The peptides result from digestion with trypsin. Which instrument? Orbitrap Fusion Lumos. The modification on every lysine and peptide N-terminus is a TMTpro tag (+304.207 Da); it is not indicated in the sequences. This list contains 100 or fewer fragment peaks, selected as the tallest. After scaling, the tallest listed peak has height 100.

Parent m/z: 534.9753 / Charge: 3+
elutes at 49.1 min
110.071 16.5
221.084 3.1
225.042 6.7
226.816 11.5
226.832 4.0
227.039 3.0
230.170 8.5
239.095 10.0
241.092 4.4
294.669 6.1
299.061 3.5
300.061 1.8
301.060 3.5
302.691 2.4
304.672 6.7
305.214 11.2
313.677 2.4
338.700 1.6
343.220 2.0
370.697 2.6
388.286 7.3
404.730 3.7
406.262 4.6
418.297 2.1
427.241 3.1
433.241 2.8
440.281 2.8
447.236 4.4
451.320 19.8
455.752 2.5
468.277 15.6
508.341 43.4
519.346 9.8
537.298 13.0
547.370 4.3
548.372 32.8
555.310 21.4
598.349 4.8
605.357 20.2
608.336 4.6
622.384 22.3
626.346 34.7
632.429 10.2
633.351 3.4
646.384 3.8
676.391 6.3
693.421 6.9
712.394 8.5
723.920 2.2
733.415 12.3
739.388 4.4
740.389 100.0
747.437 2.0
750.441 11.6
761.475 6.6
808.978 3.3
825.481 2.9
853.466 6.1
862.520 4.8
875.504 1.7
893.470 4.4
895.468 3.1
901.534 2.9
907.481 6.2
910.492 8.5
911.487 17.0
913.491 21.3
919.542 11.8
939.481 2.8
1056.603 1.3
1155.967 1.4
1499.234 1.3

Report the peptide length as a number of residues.
Residues: 10.

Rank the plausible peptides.
1) YSANLGANGK (99%)

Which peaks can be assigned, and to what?
intact tag 305.214 | y4-NH3++ 338.700 | a1 440.281 | y1 451.320 | b1 468.277 | y2 508.341 | b2-H2O 537.298 | b2 555.310 | a3 598.349 | y3-NH3 605.357 | b3-H2O 608.336 | y3 622.384 | b3 626.346 | y4-NH3 676.391 | y4 693.421 | a4 712.394 | y5-NH3 733.415 | b4 740.389 | y5 750.441 | a5 825.481 | b5 853.466 | b6-NH3 893.470 | b6 910.492

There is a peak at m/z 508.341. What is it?
m/z 508.341 = y2; the last 2 residues (GK), charge 1+.

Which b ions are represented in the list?
b1, b2, b3, b4, b5 and b6.

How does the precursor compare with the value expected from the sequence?
From the calculated m/z, 534.9747, an error of +1.1 ppm follows.